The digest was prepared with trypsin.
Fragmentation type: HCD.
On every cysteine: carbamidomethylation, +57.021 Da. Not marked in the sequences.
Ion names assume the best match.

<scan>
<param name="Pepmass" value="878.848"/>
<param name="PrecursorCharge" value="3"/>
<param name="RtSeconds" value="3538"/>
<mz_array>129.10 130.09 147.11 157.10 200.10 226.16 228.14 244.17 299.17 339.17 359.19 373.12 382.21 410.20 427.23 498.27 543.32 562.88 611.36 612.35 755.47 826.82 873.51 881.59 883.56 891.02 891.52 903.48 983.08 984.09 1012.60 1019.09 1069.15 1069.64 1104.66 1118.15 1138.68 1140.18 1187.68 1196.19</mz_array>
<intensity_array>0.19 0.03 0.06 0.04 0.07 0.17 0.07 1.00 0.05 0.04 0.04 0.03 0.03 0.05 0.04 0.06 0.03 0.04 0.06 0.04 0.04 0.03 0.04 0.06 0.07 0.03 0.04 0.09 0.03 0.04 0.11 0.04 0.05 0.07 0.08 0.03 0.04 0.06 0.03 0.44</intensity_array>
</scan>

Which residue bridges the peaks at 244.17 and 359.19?
Between the peaks lies a gap of 115.02, matching aspartate (D), for which the residue mass is 115.03.

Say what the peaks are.
147.11 is y1 +K; 244.17 is y2 +P; 359.19 is y3 +D; 543.32 is y5 +AI; 755.47 is y7 +VL; 883.56 is y8 +K; 562.88 is y10^2 +LK; 984.09 is y18^2; 1012.60 is y19^2 +G; 1069.15 is y20^2 +L; 1104.66 is y21^2 +A; 1140.18 is y22^2 +A; 826.82 is y24^3 +AQ; 157.10 is b2 +GV; 228.14 is b3 +A; 427.23 is b5 +QA; 498.27 is b6 +A; 611.36 is b7 +L; 612.35 is b13^2; 1138.68 is b23^2; 1196.19 is b24^2 +D; 130.09 is y1-NH3; 226.16 is y2-H2O; 339.17 is b4-NH3; 410.20 is b5-NH3; 1187.68 is b24-NH3^2; 129.10 is a2; 200.10 is AQ internal; 299.17 is VAQ internal; 1069.64 is y20^2 M+1

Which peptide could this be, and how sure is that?
GVAQAALGNLEKATADLKKVLAIDPK - 0.99